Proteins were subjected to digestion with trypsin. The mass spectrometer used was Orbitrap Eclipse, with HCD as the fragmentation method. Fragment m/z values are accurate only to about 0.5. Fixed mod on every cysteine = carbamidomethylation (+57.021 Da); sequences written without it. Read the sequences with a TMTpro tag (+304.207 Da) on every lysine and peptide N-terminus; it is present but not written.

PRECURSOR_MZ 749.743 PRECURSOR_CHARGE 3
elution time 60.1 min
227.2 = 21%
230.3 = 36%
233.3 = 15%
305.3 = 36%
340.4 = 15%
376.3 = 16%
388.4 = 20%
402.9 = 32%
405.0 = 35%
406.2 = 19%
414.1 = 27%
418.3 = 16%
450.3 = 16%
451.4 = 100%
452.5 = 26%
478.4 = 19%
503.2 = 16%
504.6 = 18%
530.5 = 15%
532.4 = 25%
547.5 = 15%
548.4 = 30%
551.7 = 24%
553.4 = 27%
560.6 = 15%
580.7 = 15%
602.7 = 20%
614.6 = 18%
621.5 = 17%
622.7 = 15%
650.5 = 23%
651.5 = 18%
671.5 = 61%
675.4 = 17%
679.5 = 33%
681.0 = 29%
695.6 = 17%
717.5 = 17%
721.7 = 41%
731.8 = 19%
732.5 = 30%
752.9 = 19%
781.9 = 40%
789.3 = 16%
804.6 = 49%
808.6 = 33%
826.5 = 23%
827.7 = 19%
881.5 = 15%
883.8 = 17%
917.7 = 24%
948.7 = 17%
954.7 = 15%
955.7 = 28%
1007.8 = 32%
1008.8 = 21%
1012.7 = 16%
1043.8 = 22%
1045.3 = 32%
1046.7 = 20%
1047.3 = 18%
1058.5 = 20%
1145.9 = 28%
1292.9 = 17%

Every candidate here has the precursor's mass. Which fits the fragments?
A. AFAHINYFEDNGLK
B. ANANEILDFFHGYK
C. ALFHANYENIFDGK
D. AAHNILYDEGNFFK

B
Matched b and y fragment ions: 5 for A, 15 for B, 3 for C and 5 for D.

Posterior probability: 99%
Peak identities: 451.4: y1 +K, 614.6: y2 +Y, 671.5: y3 +G, 808.6: y4 +H, 405.0: y4++, 955.7: y5 +F, 478.4: y5++, 376.3: b1 +A, 675.4: b4 +NAN, 804.6: b5 +E, 402.9: b5++, 917.7: b6 +I, 1292.9: b9 +LDF, 789.3: b11++ +FH, 1012.7: b7-H2O, 452.5: y1 13C